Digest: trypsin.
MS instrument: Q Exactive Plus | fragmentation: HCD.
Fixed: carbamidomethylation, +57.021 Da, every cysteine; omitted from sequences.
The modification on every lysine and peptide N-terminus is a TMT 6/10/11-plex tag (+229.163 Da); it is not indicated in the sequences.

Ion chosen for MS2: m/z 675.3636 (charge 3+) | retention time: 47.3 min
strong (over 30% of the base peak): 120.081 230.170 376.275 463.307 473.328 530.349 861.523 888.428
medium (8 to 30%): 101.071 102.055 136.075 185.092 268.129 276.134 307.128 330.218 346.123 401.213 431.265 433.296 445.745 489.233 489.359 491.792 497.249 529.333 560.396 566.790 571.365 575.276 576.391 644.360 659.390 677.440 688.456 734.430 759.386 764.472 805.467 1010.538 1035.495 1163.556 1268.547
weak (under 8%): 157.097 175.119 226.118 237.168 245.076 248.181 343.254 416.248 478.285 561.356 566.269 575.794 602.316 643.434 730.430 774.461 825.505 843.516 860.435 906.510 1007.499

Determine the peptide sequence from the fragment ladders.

The 3+ precursor ion, m/z 675.3636, has neutral mass 2023.069 Da.

Start at 19.018 (water plus a proton) and follow the y series from the C-terminus:
y1 376.275: +357.257 = K(+229.16)
y2 463.307: +87.032 = S
y3 576.391: +113.084 = L/I
y4 677.440: +101.049 = T
y5 764.472: +87.032 = S
y6 861.523: +97.051 = P
Remaining mass between the last y ion and MH+: 1162.55 = a gap, not read here

b series | from N-terminus | start H+ (1.007):
b1 416.248: +415.241 = W with the terminal +229.16
b2 529.333: +113.085 = L/I
b3 644.360: +115.027 = D
b4 759.386: +115.026 = D
b5 888.428: +129.042 = E
b6 1035.495: +147.067 = F
b7 1163.556: +128.061 = Q

The peptide that matches is WIDDEFQPSTLSK, with a calculated mass of 2023.067 Da. Caveat: nothing in these steps tells L from I.

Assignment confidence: 99%
Peak identities:
mz,ion
376.28,y1
463.31,y2
576.39,y3
677.44,y4
764.47,y5
861.52,y6
431.27,y6^2+
416.25,b1
529.33,b2
644.36,b3
759.39,b4
888.43,b5
1035.50,b6
1163.56,b7
330.22,y4-H2O^2+
843.52,y6-H2O
860.44,a5
1007.50,a6
157.10,int. PS-CO
185.09,int. PS
226.12,int. QP
245.08,int. DE
276.13,int. FQ
101.07,immonium Q
102.06,immonium E
120.08,immonium F
230.17,tag ion